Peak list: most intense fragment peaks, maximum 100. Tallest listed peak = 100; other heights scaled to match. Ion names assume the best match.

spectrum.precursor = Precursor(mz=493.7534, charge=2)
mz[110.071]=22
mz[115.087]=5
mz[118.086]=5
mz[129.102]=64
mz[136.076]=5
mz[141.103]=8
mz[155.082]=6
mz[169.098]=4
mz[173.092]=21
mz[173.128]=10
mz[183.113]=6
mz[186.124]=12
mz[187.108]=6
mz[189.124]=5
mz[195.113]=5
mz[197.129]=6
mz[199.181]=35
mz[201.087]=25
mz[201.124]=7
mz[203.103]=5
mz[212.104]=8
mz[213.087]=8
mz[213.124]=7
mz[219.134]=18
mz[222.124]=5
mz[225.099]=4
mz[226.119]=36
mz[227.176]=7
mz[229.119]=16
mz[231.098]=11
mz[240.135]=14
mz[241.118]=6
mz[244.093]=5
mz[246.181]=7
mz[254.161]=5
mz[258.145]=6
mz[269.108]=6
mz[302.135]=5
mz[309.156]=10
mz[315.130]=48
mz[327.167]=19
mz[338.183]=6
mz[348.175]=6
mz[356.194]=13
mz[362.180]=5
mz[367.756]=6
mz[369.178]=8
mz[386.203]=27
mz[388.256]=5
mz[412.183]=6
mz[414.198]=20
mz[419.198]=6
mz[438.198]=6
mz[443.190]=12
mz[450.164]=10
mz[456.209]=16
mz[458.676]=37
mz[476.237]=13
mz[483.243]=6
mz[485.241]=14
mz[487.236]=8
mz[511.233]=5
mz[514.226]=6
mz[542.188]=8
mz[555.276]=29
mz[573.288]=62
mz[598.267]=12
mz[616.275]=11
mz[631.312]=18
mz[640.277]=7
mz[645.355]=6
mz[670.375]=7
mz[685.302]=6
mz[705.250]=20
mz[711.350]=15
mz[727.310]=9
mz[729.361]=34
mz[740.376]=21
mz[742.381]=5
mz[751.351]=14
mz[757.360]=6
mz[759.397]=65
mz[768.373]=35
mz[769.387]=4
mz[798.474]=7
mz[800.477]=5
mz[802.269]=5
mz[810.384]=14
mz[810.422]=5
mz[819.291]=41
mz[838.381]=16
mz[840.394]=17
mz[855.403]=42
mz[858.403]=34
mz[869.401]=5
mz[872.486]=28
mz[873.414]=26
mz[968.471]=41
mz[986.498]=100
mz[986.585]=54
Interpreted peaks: 110.071: immonium H, 201.124: y2-H2O, 219.134: y2, 240.135: b2-H2O, 241.118: b2-NH3, 258.145: b2, 338.183: y3-H2O, 356.194: y3, 419.198: b7-H2O++, 483.243: b4-NH3, 485.241: precursor-NH3++, 487.236: y4, 511.233: internal-IEMH, 598.267: y5-H2O, 616.275: y5, 631.312: b5, 711.350: y6-H2O, 729.361: y6, 740.376: a6, 751.351: b6-NH3, 768.373: b6, 838.381: b7-NH3, 840.394: y7-H2O, 855.403: b7, 858.403: y7, 986.498: precursor
Candidate sequences:
* KEIEMHSI [0.85]
* KELEMHSL [0.15]
I/L variants: identical fragment masses.
Explained intensity: 31% | Bonds covered: 7 of 7 | Order taken from the database: none
Probably mixed in: AENVPQTEV [z=2] - 118.086: y1, 201.087: b2, 315.130: b3, 348.175: y3, 414.198: b4, 476.237: y4, 573.288: y5, 869.401: b8

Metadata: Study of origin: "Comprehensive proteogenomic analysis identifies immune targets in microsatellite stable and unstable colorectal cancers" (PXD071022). Derived from Homo sapiens. Digestion protocol: none (no protease). Spectra from Orbitrap Ascend.